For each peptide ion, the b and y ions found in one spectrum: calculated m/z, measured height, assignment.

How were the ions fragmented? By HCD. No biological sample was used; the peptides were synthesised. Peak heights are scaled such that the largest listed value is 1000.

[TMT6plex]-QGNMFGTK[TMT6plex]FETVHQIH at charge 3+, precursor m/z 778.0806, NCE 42
120.081 : 120 "Imm-F"; 156.077 : 1000 "y1"; 269.161 : 100 "y2"; 358.229 : 140 "b1"; 397.219 : 10 "y3"; 415.250 : 40 "b2";
529.293 : 210 "b3"; 534.278 : 20 "y4"; 633.347 : 20 "y5"; 660.334 : 150 "b4"; 661.868 : 110 "b8(2+)"; 735.402 : 90 "b9(2+)";
799.924 : 240 "b10(2+)"; 807.402 : 60 "b5"; 836.954 : 70 "y12(2+)"; 850.448 : 210 "b11(2+)"; 864.424 : 50 "b6"; 899.982 : 60 "b12(2+)";
965.471 : 40 "b7"

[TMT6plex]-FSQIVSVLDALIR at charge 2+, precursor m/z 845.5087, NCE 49
175.119 : 840 "y1"; 288.203 : 110 "y2"; 377.239 : 390 "b1"; 400.255 : 10 "y7(2+)"; 401.287 : 50 "y3"; 464.271 : 400 "b2";
472.324 : 770 "y4"; 587.351 : 40 "y5"; 592.329 : 1000 "b3"; 700.435 : 30 "y6"; 705.413 : 500 "b4"; 799.504 : 20 "y7";
804.482 : 190 "b5"; 886.536 : 40 "y8"; 891.514 : 200 "b6"; 985.604 : 50 "y9"; 990.582 : 40 "b7"; 1098.688 : 20 "y10";
1218.693 : 40 "b9"

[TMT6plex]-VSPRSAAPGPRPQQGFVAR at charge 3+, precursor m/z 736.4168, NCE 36
175.119 : 1000 "y1"; 246.156 : 41 "y2"; 329.239 : 194 "b1"; 335.216 : 51 "b4(2+)"; 345.224 : 31 "y3"; 378.732 : 31 "b5(2+)";
414.250 : 31 "b6(2+)"; 416.271 : 153 "b2"; 449.769 : 82 "b7(2+)"; 451.746 : 51 "y8(2+)"; 526.806 : 41 "b9(2+)"; 549.314 : 71 "y5";
578.323 : 61 "y10(2+)"; 606.833 : 20 "y11(2+)"; 653.383 : 265 "b11(2+)"; 655.360 : 173 "y12(2+)"; 677.373 : 92 "y6"; 690.878 : 41 "y13(2+)";
769.913 : 163 "y15(2+)"; 805.432 : 41 "y7"; 827.494 : 31 "b6"; 858.479 : 82 "b15(2+)"; 896.490 : 71 "y17(2+)"; 898.531 : 102 "b7";
902.484 : 633 "y8"; 932.013 : 388 "b16(2+)"; 940.006 : 71 "y18(2+)"; 981.547 : 367 "b17(2+)"; 1017.066 : 929 "b18(2+)"; 1052.605 : 51 "b9"

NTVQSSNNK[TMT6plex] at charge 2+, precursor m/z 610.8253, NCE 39
216.098 : 660 "b2"; 315.166 : 230 "b3"; 376.276 : 320 "y1"; 490.319 : 260 "y2"; 604.362 : 330 "y3"; 691.394 : 550 "y4";
778.426 : 1000 "y5"; 906.484 : 770 "y6"; 1005.553 : 120 "y7"

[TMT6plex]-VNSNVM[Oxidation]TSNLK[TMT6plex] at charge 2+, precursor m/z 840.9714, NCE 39
329.239 : 908 "b1"; 376.276 : 1000 "y1"; 443.282 : 487 "b2"; 489.360 : 368 "y2"; 530.314 : 303 "b3"; 603.403 : 276 "y3";
644.357 : 855 "b4"; 690.435 : 737 "y4"; 743.425 : 605 "b5"; 791.482 : 447 "y5"; 890.460 : 53 "b6"; 938.518 : 39 "y6";
991.508 : 26 "b7"; 1037.586 : 13 "y7"; 1192.583 : 39 "b9"; 1305.667 : 26 "b10"; 1352.704 : 39 "y10"

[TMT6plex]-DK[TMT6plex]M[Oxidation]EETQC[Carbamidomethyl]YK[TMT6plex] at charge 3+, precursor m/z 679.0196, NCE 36
345.197 : 460 "b1"; 350.189 : 50 "y3(2+)"; 351.731 : 170 "b2(2+)"; 376.276 : 730 "y1"; 489.770 : 150 "b4(2+)"; 539.339 : 730 "y2";
554.291 : 360 "b5(2+)"; 604.815 : 160 "b6(2+)"; 668.845 : 180 "b7(2+)"; 699.370 : 1000 "y3"; 748.860 : 100 "b8(2+)"; 827.428 : 520 "y4";
830.392 : 90 "b9(2+)"; 845.931 : 140 "y9(2+)"; 928.476 : 470 "y5"; 1057.519 : 190 "y6"; 1107.576 : 70 "b5"; 1186.561 : 160 "y7";
1659.776 : 100 "b9"

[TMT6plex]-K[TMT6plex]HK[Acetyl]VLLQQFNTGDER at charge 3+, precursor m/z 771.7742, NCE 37
175.119 : 330 "y1"; 294.218 : 40 "b1(2+)"; 304.162 : 810 "y2"; 362.747 : 160 "b2(2+)"; 447.800 : 1000 "b3(2+)"; 476.210 : 40 "y4";
497.334 : 750 "b4(2+)"; 553.876 : 490 "b5(2+)"; 577.258 : 50 "y5"; 587.428 : 120 "b1"; 610.418 : 190 "b6(2+)"; 674.447 : 90 "b7(2+)";
691.301 : 60 "y6"; 724.487 : 80 "b2"; 738.477 : 70 "b8(2+)"; 838.369 : 100 "y7"; 894.593 : 100 "b3"; 966.428 : 110 "y8";
993.661 : 50 "b4"; 1094.486 : 130 "y9"; 1207.570 : 120 "y10"; 1320.654 : 80 "y11"

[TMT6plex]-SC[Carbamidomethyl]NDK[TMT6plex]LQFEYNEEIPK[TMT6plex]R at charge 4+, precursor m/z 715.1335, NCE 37
175.119 : 360 "y1"; 248.176 : 50 "y4(3+)"; 315.218 : 290 "y3(2+)"; 317.202 : 130 "b1"; 371.760 : 1000 "y4(2+)"; 436.282 : 430 "y5(2+)";
477.233 : 50 "b2"; 500.803 : 50 "y6(2+)"; 532.284 : 400 "b5(2+)"; 532.377 : 20 "y2"; 557.825 : 60 "y7(2+)"; 588.826 : 330 "b6(2+)";
591.276 : 80 "b3"; 629.430 : 300 "y3"; 639.356 : 410 "y8(2+)"; 652.855 : 640 "b7(2+)"; 703.878 : 150 "y9(2+)"; 706.303 : 730 "b4";
718.077 : 710 "y13(3+)"; 726.389 : 250 "b8(2+)"; 742.514 : 90 "y4"; 756.419 : 50 "y14(3+)"; 777.412 : 300 "y10(2+)"; 790.911 : 590 "b9(2+)";
794.434 : 40 "y15(3+)"; 841.441 : 160 "y11(2+)"; 847.777 : 80 "y16(3+)"; 871.556 : 50 "y5"; 872.442 : 170 "b10(2+)"; 895.138 : 390 "b16(3+)";
897.983 : 90 "y12(2+)"; 929.464 : 210 "b11(2+)"; 993.985 : 240 "b12(2+)"; 1000.599 : 60 "y6"; 1058.506 : 320 "b13(2+)"; 1063.561 : 10 "b5";
1076.612 : 20 "y13(2+)"; 1114.642 : 80 "y7"; 1115.049 : 60 "b14(2+)"; 1176.645 : 20 "b6"; 1277.705 : 80 "y8"; 1304.703 : 20 "b7";
1406.748 : 50 "y9"; 1553.816 : 40 "y10"; 1681.875 : 20 "y11"